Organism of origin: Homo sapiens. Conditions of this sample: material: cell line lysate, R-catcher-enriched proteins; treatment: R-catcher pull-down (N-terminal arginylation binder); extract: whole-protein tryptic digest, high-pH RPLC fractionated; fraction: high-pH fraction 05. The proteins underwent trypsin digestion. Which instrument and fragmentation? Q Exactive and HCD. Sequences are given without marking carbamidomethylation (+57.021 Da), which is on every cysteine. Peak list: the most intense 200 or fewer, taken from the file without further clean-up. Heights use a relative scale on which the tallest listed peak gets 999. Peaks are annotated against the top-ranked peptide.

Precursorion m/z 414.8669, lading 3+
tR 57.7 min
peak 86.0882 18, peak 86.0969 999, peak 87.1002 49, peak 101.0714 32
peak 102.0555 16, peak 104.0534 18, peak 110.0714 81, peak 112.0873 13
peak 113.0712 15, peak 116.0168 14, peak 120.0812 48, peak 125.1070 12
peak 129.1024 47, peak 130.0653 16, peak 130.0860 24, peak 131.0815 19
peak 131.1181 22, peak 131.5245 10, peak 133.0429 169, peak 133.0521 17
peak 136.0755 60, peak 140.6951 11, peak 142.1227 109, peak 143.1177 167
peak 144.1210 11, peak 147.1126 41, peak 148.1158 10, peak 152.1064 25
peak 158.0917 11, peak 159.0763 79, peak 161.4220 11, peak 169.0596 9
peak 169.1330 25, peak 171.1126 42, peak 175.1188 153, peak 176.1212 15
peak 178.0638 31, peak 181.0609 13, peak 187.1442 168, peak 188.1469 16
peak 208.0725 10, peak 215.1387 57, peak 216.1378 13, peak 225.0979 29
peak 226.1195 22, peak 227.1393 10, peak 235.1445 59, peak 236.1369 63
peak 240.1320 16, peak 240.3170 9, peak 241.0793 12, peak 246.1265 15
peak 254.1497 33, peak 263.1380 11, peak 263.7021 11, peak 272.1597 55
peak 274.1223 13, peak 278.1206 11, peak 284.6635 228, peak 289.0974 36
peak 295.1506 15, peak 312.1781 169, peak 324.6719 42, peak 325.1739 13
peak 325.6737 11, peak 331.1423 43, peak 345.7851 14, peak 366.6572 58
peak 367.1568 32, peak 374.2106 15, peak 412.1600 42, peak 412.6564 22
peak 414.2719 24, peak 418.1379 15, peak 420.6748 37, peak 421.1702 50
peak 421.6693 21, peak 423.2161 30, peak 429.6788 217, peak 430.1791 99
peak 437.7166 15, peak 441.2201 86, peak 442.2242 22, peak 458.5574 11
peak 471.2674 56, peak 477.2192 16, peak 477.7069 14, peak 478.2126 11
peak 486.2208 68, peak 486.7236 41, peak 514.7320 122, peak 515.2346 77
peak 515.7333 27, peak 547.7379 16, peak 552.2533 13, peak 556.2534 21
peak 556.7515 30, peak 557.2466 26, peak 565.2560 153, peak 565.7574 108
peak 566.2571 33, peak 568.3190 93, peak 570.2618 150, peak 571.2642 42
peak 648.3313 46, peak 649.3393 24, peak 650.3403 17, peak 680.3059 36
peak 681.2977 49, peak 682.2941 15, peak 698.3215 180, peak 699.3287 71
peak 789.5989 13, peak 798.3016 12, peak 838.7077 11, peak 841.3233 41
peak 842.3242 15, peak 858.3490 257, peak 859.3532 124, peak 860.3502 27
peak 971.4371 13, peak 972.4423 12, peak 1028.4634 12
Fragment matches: 175.1188 (y1+ +R); 312.1781 (y2+ +H); 441.2201 (y3+ +E); 570.2618 (y4+ +E); 698.3215 (y5+ +Q); 858.3490 (y6+ +C); 429.6788 (y6++); 971.4371 (y7+ +L); 486.2208 (y7++); 1028.4634 (y8+ +G); 514.7320 (y8++); 565.2560 (y9++ +T); 215.1387 (b2+ +IT); 272.1597 (b3+ +G); 158.0917 (y1-NH3+); 295.1506 (y2-NH3+); 552.2533 (y4-H2O+); 680.3059 (y5-H2O+); 681.2977 (y5-NH3+); 841.3233 (y6-NH3+); 420.6748 (y6-H2O++); 421.1702 (y6-NH3++); 477.2192 (y7-H2O++); 477.7069 (y7-NH3++); 556.2534 (y9-H2O++); 254.1497 (b3-H2O+); 187.1442 (a2+); 131.0815 (internal TG-CO); 143.1177 (internal GL-CO); 159.0763 (internal TG); 171.1126 (internal GL); 246.1265 (internal LC-CO); 274.1223 (internal LC); 289.0974 (internal CQ); 331.1423 (internal GLC); 418.1379 (internal CQE); 86.0969 (imm(L/I)); 101.0714 (imm(Q)); 102.0555 (imm(E)); 110.0714 (imm(H)); 112.0873 (imm(R-NH3)); 133.0429 (imm(C(cam))); 87.1002 (imm(L/I) iso1); 144.1210 (internal GL-CO iso1); 176.1212 (y1+ iso1); 188.1469 (a2+ iso1); 421.6693 (y6-NH3++ iso1); 430.1791 (y6++ iso1); 442.2242 (y3+ iso1); 478.2126 (y7-NH3++ iso1); 486.7236 (y7++ iso1); 515.2346 (y8++ iso1); 515.7333 (y8++ iso2); 565.7574 (y9++ iso1); 566.2571 (y9++ iso2); 571.2642 (y4+ iso1); 699.3287 (y5+ iso1); 842.3242 (y6-NH3+ iso1); 859.3532 (y6+ iso1); 860.3502 (y6+ iso2); 972.4423 (y7+ iso1)
Call: ITGLCQEEHR
Confidence in the match: firm
Other possibilities: none close
Modifications: only the fixed ones; Molecular formula: C50H83N17O18S; Theoretical neutral mass: 1241.5823 Da; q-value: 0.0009; Protein match: Large ribosomal subunit protein mL66 (MRPS18A, Q9NVS2); Position in protein: 104-113; Taxon: Homo sapiens